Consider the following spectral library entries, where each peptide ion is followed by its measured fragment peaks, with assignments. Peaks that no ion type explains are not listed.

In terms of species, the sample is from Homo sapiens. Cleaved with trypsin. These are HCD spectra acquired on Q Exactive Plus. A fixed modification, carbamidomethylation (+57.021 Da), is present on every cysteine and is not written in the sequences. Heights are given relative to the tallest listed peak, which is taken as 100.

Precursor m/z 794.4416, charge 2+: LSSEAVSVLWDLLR
143.117,"8" <internal AV-CO>;
159.092,"14" <imm W>;
171.112,"15" <internal AV>;
173.128,"12" <a2>;
175.118,"33" <y1>;
183.112,"17" <b2-H2O>;
201.087,"8" <internal EA>;
201.123,"31" <b2>;
217.081,"11" <internal SE>;
227.177,"8" <internal LL>;
229.118,"22" <internal DL>;
258.145,"8" <internal AVS>;
270.145,"8" <b3-H2O>;
288.118,"18" <internal SEA>;
300.192,"9" <internal SVL>;
399.187,"7" <b4-H2O>;
401.287,"28" <y3>;
488.233,"8" <b5>;
516.313,"17" <y4>;
587.299,"10" <b6>;
702.390,"29" <y5>;
815.477,"50" <y6>;
914.530,"24" <y7>;
1001.584,"100" <y8>;
1100.655,"51" <y9>;
1171.670,"29" <y10>
Assignment confidence: 99%